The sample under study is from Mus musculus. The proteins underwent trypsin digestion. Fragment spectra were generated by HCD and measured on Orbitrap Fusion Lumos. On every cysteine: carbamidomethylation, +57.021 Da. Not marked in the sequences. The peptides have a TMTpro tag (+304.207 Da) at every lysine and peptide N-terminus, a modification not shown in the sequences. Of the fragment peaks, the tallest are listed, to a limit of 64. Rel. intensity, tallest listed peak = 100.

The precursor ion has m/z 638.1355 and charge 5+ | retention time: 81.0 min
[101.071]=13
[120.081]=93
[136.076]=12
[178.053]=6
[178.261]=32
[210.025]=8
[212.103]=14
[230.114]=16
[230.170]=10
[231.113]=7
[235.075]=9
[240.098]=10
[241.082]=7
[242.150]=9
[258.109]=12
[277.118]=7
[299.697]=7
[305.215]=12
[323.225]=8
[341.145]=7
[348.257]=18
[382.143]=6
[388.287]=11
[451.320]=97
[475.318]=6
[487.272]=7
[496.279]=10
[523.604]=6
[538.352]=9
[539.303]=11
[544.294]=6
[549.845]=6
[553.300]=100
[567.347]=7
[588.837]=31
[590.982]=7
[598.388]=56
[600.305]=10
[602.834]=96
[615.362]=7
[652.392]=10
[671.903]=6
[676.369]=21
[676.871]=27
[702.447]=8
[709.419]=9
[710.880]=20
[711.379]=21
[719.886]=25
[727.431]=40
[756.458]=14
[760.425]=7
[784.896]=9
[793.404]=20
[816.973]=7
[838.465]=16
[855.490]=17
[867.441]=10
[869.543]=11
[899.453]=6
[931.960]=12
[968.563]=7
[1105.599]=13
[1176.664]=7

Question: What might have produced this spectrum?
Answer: RIEGGSSNVFSM[+15.9949]FEQTQIQEFK
Match probability: 0.99
Other possibilities: none

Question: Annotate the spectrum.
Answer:
451.32  y1
598.39  y2
299.70  y2²⁺
727.43  y3
855.49  y4
496.28  b7²⁺
1105.60  b8
553.30  b8²⁺
602.83  b9²⁺
676.37  b10²⁺
719.89  b11²⁺
793.40  b12²⁺
709.42  y3-H2O
838.47  y4-NH3
487.27  b7-H2O²⁺
544.29  b8-H2O²⁺
710.88  b11-H2O²⁺
784.90  b12-NH3²⁺
212.10  internal-QT-H2O
230.11  internal-QT
235.08  internal-SM[+15.9949]
240.10  internal-EQ-H2O
242.15  internal-QI
258.11  internal-EQ
277.12  internal-FE
382.14  internal-FSM[+15.9949]
101.07  imm. Q
120.08  imm. F
305.22  whole tag
676.87  b10²⁺+i
711.38  b11-H2O²⁺+i

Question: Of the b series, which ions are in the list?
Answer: b7, b8, b9, b10, b11 and b12.